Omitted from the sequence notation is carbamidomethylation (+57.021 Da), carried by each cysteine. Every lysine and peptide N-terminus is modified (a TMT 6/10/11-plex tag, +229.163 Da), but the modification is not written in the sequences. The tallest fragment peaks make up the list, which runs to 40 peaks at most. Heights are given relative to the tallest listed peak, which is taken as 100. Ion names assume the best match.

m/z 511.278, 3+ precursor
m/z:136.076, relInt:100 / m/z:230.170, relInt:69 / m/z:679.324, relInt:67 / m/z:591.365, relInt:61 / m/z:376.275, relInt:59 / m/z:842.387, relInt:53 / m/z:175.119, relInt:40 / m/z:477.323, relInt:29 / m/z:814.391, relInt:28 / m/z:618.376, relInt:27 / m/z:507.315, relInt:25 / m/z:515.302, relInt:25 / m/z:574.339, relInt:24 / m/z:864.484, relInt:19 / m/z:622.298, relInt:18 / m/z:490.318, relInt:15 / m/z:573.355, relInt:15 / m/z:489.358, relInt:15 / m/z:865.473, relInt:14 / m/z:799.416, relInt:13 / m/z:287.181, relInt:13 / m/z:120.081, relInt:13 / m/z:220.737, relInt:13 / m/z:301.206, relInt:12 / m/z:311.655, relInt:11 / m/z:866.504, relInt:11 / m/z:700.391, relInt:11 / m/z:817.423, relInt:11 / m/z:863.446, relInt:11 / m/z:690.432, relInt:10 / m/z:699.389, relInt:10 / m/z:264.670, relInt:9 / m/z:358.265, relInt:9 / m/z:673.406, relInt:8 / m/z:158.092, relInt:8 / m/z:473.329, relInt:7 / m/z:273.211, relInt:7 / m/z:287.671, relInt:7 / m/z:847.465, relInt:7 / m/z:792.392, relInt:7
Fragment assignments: 376.28 (y1 +K); 477.32 (y2 +T); 591.37 (y3 +N); 690.43 (y4 +V); 622.30 (b3 +YND); 679.32 (b4 +G); 842.39 (b5 +Y); 358.27 (y1-H2O); 573.36 (y3-H2O); 574.34 (y3-NH3); 287.18 (y3-H2O 2+); 287.67 (y3-NH3 2+); 673.41 (y4-NH3); 814.39 (a5); 136.08 (immonium Y); 230.17 (intact tag)
Possible peptides:
1. YNDGYVNTK [0.99]
Modifications: only the fixed ones
Molecular formula: C63[13C]8H108N14[15N]2O21
Calculated monoisotopic mass: 1530.8084 Da
Explained intensity: 63%
Cleavages seen: 6 of 8
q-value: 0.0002
Observed mass: 1530.812 Da
Order taken from the database: Y1-D3

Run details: Organism(s): Oceanidesulfovibrio marinus. Conditions of this sample: run type: fraction series; strain: CS1; material: cells. Enzyme used for proteolysis: trypsin. Instrument and fragmentation method: Q Exactive Plus, HCD.